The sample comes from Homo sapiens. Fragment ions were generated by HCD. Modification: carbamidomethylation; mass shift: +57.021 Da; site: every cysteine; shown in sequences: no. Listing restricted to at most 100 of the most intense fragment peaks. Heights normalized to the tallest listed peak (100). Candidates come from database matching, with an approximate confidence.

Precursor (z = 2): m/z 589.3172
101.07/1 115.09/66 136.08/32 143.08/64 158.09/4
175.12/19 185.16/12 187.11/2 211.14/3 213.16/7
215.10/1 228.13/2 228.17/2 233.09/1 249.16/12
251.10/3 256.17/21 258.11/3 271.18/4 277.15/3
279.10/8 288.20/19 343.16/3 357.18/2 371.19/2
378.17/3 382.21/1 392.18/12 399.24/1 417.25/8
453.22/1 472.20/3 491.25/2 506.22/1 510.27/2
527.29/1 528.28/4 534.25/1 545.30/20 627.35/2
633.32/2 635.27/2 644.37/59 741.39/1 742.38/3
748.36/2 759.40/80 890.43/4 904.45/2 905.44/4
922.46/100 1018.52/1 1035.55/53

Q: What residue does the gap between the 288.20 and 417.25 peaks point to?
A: Gap: 129.05 | Match: glutamate (E) | Residue mass: 129.04

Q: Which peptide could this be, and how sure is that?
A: [Carbamyl]-VLYDVQELR, very high

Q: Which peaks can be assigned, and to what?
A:
101.07	Imm-Q
115.09	a(1)
136.08	Imm-Y
143.08	b(1)
158.09	y(1)-NH3
175.12	y(1)
187.11	internal DV-CO
215.10	internal DV
228.13	internal VQ
228.17	a(2)
249.16	internal LY-CO
251.10	internal YD-CO
256.17	b(2)
258.11	internal QE
271.18	y(2)-NH3
277.15	internal LY
279.10	internal YD
288.20	y(2)
343.16	internal DVQ
357.18	internal VQE
371.19	internal QEL
378.17	internal YDV
392.18	internal LYD
399.24	y(3)-H2O
417.25	y(3)
453.22	y(7)-NH3^2+
472.20	internal DVQE
491.25	internal LYDV
506.22	internal YDVQ
527.29	y(4)-H2O
528.28	y(4)-NH3
534.25	b(4)
545.30	y(4)
627.35	y(5)-NH3
633.32	b(5)
644.37	y(5)
741.39	y(6)-H2O
742.38	y(6)-NH3
759.40	y(6)
890.43	b(7)
904.45	y(7)-H2O
905.44	y(7)-NH3
922.46	y(7)
1018.52	y(8)-NH3
1035.55	y(8)

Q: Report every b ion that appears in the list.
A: b1, b2, b4, b5 and b7.

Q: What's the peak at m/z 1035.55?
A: m/z 1035.55 is y(8): the last 8 residues (LYDVQELR), charge 1+.

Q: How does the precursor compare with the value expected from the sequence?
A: Since the calculated m/z is 589.3142, the error works out to +5.1 ppm.